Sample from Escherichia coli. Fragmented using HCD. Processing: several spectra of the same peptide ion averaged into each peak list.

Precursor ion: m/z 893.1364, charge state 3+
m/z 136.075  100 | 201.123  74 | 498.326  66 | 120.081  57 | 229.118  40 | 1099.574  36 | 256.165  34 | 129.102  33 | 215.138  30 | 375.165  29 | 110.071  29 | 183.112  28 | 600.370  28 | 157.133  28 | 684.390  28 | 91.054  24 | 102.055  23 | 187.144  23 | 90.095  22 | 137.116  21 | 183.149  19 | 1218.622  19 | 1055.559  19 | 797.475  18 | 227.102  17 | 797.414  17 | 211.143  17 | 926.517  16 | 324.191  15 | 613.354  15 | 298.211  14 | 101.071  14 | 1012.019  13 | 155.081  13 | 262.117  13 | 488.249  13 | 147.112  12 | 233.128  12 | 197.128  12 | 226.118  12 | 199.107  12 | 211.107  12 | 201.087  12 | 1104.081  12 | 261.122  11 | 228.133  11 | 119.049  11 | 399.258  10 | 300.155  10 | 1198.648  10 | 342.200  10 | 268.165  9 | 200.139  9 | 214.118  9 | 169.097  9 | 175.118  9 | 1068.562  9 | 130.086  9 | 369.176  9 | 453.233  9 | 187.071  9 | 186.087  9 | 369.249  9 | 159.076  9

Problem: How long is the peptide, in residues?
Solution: It has 23 residues.

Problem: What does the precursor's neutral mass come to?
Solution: Neutral mass = 3 × (m/z − 1.00728) = 2676.387 Da.

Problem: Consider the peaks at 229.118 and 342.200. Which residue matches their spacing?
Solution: Gap: 113.082 | Match: leucine or isoleucine (L/I) | Residue mass: 113.084

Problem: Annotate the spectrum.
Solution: 102.06 a1, 136.08 immonium Y, 159.08 internal AD-CO, 183.15 internal PL-CO, 186.09 internal AN, 187.07 internal AD, 187.14 internal TI-CO, 197.13 internal TI-H2O, 201.09 internal EA, 201.12 a2, 211.11 b2-H2O, 211.14 internal PL, 215.14 internal TI, 229.12 b2, 256.17 internal ALA, 298.21 y2, 300.16 internal IAD, 324.19 b3-H2O, 342.20 b3, 399.26 y3, 453.23 b4-H2O, 488.25 internal NPLY, 498.33 y4, 613.35 y5, 684.39 y6, 797.48 y7, 926.52 y8, 1012.02 y17++, 1055.56 y9, 1068.56 y18++, 1104.08 y19++, 1218.62 y10

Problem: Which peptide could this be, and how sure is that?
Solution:
#1 EVLEALANER(+10)NPLYEEIADVTIR(+10) [99%]

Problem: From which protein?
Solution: Shikimate kinase 1 (aroK, P0A6D7), residues 131 to 153.

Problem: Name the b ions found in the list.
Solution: b2 and b3.